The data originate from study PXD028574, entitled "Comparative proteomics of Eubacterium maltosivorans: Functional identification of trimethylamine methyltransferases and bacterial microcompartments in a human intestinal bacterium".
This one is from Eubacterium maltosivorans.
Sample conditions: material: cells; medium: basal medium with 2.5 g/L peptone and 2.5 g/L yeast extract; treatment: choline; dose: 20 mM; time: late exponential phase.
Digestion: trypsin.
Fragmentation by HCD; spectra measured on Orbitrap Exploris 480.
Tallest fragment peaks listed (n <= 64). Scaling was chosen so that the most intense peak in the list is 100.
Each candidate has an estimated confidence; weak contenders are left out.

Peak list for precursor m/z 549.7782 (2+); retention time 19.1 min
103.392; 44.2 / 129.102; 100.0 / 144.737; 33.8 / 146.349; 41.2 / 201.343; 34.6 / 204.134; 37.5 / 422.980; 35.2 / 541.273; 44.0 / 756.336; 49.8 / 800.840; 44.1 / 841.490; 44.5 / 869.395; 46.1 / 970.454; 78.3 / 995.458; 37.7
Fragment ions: 204.134 [y2 +GK], 756.336 [y6], 869.395 [y7 +I], 970.454 [y8 +T], 129.102 [y1-H2O], 541.273 [precursor-NH3++]
Call: KTIEEMYGK (0.99)
PTMs: none
Theoretical neutral mass: 1097.5427 Da
Precursor error: -0.8 ppm
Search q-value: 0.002
Source protein: Triosephosphate isomerase (tpiA, A0A4P9CB37)
Residues: 190-198
Taxon: Eubacterium maltosivorans
Observed mass: 1097.542 Da
Stretches of unproven order: E4-Y7, G8-K9